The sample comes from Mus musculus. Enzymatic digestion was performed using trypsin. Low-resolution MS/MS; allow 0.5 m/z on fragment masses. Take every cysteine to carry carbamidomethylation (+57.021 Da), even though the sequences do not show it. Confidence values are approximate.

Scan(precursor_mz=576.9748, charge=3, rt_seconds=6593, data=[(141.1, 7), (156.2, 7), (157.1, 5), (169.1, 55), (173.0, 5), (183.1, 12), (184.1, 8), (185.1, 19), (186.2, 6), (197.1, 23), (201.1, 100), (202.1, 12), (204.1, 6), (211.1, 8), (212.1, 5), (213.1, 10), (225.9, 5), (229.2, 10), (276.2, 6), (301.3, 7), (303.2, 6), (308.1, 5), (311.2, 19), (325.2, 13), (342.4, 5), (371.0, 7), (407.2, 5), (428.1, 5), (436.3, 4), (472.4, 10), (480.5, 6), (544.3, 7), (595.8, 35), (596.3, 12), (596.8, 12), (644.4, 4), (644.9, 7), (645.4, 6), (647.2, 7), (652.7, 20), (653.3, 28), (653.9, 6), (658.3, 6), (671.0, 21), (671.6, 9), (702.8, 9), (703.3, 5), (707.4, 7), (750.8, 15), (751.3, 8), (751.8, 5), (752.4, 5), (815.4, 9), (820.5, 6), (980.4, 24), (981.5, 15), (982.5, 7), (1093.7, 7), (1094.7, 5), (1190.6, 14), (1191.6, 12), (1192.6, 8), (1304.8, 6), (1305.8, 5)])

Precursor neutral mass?
The value is 1727.903 Da, the product of (m/z − 1.00728) and 3.

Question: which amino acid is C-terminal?
Lysine [K].

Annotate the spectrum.
201.1,a_2
204.1,y_2
211.1,b_2-H2O
213.1,b_4²⁺
229.2,b_2
301.3,y_3
308.1,b_3-H2O
407.2,b_4-H2O
544.3,y_5
595.8,y_10²⁺
653.3,y_11²⁺
671.6,b_11²⁺
702.8,y_12²⁺
707.4,y_6
750.8,y_13²⁺
820.5,y_7
980.4,y_8
981.5,y_8 M+1
1093.7,y_9
1094.7,y_9 M+1
1190.6,y_10
1191.6,y_10 M+1
1304.8,y_11
1305.8,y_11 M+1

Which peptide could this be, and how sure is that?
DIPVNPLCIYRSPGK 99%

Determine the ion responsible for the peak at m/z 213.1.
The signal at m/z 213.1 corresponds to b_4²⁺, namely the first 4 residues (DIPV), charge 2+.

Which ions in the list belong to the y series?
y2, y3, y5, y6, y7, y8, y9, y10, y11, y12 and y13.